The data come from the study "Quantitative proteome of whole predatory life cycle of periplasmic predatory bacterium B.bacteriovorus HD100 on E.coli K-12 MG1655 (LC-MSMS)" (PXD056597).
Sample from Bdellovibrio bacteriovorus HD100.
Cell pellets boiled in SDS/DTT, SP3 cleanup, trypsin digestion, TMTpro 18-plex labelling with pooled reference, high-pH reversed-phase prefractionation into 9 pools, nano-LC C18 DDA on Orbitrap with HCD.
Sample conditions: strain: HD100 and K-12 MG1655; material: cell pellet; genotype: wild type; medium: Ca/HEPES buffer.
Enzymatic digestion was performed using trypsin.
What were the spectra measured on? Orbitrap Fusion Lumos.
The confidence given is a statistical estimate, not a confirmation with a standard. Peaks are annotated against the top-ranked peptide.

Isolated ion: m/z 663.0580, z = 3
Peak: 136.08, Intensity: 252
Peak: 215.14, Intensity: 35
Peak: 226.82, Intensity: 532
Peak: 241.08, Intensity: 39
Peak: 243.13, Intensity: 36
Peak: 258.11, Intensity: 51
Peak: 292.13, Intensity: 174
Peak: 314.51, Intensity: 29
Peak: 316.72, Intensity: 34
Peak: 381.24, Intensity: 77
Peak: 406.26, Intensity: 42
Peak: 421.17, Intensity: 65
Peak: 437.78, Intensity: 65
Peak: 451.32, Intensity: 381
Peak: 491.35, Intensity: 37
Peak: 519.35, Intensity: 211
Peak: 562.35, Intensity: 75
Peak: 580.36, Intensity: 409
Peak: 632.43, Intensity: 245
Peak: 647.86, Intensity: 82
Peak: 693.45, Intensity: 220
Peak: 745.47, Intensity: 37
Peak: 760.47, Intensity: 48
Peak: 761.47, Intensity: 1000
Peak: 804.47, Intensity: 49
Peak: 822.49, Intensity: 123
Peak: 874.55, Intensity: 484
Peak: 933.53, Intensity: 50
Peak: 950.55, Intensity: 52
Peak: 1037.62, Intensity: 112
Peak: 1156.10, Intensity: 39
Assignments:
451.32: y1
580.36: y2
693.45: y3
822.49: y4
950.55: y5
406.26: b1
519.35: b2
632.43: b3
761.47: b4
874.55: b5
1037.62: b6
562.35: y2-H2O
804.47: y4-H2O
933.53: y5-NH3
491.35: a2
215.14: int. IE-CO
243.13: int. IE
258.11: int. QE
292.13: int. YQ
421.17: int. YQE
136.08: immonium Y
ID: [+304.2071]-TLIEIYQELEK[+304.2071]
Confidence in the match: 99%
Lower-ranked matches: none
Modifications: a TMTpro tag on the N-terminus and a TMTpro tag on K11; Formula: C79[13C]14H153N15[15N]4O27; Calculated mass: 1986.1534 Da; Share of listed intensity explained: 81%; Backbone bonds with an ion: 10 of 10; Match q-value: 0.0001; Protein's organism: Bdellovibrio bacteriovorus; Precursor neutral mass: 1986.152 Da; Residues whose order the peaks leave open: none